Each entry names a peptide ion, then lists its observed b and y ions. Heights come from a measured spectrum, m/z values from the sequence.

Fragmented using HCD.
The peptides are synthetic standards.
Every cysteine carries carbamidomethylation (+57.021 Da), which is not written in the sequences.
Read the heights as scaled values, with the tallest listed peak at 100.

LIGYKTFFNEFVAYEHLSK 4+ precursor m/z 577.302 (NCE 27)
147.113 9 y1
227.175 52 b2
234.145 14 y2
347.229 7 y3
388.701 11 y6²⁺
424.219 23 y7²⁺
473.753 17 y8²⁺
484.288 12 y4
547.287 20 y9²⁺
607.316 9 b10²⁺
613.330 16 y5
620.649 11 y15³⁺
668.830 9 y11²⁺
694.011 100 y17³⁺
731.705 18 y18³⁺
776.394 47 y6
815.899 8 y13²⁺
847.431 100 y7
847.435 100 b14²⁺
866.422 23 y14²⁺
930.470 7 y15²⁺
946.499 48 y8
1093.568 16 y9

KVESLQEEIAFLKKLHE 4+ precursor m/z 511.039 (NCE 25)
148.060 8 y1
228.171 3 b2
279.168 3 b5²⁺
285.119 2 y2
343.198 7 b6²⁺
357.213 3 b3
407.719 4 b7²⁺
444.245 31 b4
452.922 4 y11³⁺
457.777 4 y7²⁺
472.240 3 b8²⁺
493.295 18 y8²⁺
495.608 7 y12³⁺
549.837 26 y9²⁺
557.329 44 b5
586.345 3 b15³⁺
614.358 41 y10²⁺
678.880 100 y11²⁺
685.388 8 b6
742.909 21 y12²⁺
814.430 4 b7

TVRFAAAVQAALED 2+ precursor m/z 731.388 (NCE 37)
134.045 15 y1
201.123 5 b2
263.087 10 y2
357.224 7 b3
359.206 20 b7²⁺
376.171 6 y3
408.740 36 b8²⁺
472.769 30 b9²⁺
504.293 3 b4
508.288 23 b10²⁺
575.330 5 b5
646.367 19 b6
717.404 100 b7
816.473 77 b8
944.531 32 b9
1015.568 23 b10
1086.605 46 b11
1199.690 7 b12

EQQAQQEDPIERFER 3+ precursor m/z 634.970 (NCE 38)
175.119 14 y1
258.108 5 b2
304.162 5 y2
304.169 5 y4²⁺
368.690 1 y5²⁺
386.167 2 b3
425.233 1 y6²⁺
451.230 4 y3
457.204 1 b4
473.759 100 y7²⁺
531.272 5 y8²⁺
595.794 4 y9²⁺
607.331 2 y4
659.823 7 y10²⁺
723.852 4 y11²⁺
759.371 11 y12²⁺
823.400 3 y13²⁺
849.458 1 y6
946.510 6 y7
1061.537 1 y8

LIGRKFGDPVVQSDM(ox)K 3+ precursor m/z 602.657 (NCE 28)
147.113 4 y1
227.175 8 b2
284.197 1 b3
294.148 27 y2
312.637 1 y5²⁺
358.234 3 b6²⁺
362.171 3 y6²⁺
386.745 1 b7²⁺
409.175 2 y3
440.298 1 b4
444.259 100 b8²⁺
460.231 30 y8²⁺
492.785 8 b9²⁺
496.207 11 y4
517.745 1 y9²⁺
542.319 29 b10²⁺
568.393 2 b5
591.853 14 b11²⁺
624.266 15 y5
655.883 4 b12²⁺
699.399 1 b13²⁺
715.461 1 b6
723.334 27 y6
756.912 21 b14²⁺
772.483 2 b7
790.398 11 y14²⁺
822.403 4 y7
830.430 2 b15²⁺
846.941 4 y15²⁺
887.510 24 b8
919.455 23 y8
984.562 1 b9
1083.631 3 b10
1091.504 1 y10
1182.699 1 b11